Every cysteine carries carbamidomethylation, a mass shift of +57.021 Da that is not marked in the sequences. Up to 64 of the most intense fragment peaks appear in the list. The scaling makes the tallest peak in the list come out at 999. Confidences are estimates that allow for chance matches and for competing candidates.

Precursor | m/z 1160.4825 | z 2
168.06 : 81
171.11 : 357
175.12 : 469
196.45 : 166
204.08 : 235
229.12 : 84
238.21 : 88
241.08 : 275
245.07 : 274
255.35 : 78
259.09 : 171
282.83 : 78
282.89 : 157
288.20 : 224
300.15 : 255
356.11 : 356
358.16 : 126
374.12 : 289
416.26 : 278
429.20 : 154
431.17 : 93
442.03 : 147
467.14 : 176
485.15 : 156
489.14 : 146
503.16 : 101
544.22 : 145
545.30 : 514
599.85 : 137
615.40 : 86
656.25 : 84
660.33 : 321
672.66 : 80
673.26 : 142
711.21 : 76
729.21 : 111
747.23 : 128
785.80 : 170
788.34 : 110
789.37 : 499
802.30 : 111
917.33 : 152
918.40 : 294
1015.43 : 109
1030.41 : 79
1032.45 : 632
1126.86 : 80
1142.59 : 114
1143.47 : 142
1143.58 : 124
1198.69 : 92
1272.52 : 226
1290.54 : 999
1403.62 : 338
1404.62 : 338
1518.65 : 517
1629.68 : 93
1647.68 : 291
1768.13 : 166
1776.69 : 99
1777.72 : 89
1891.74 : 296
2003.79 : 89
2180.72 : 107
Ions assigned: y1 at 175.12 | y2 at 288.20 | y3 at 416.26 | y4 at 545.30 | y5 at 660.33 | y6 at 789.37 | y7 at 918.40 | y8 at 1032.45 | y10 at 1290.54 | y11 at 1403.62 | y12 at 1518.65 | y13 at 1647.68 | y15 at 1891.74 | b2 at 171.11 | b3 at 300.15 | b4 at 429.20 | b5 at 544.22 | b6 at 673.26 | b7 at 802.30 | b8 at 917.33 | b9 at 1030.41 | y8-NH3 at 1015.43 | y9-H2O at 1143.47 | y10-H2O at 1272.52 | y13-H2O at 1629.68 | y16-NH3 at 2003.79 | int. VE at 229.12 | int. EE-H2O at 241.08 | int. ED at 245.07 | int. EE at 259.09 | int. EED-H2O at 356.11 | int. VEE at 358.16 | int. EED at 374.12 | int. DEED at 489.14 | int. EEDE at 503.16 | y11 iso1 at 1404.62
Possible sequences:
* AVEEDEEDLEENEEDEQIR | 99%
Modified residues: none; Elemental formula: C92H142N24O46; Precursor error: -0.2 ppm; Share of listed intensity explained: 75%; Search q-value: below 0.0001; Species: Sparus aurata; Order not fixed by the main ion series: A1-V2

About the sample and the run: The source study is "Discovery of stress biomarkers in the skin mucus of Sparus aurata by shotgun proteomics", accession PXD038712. Biological source: Sparus aurata. Sample details: material: skin mucus; treatment: hypoxia. Digestion: trypsin. Spectrometer: Q Exactive.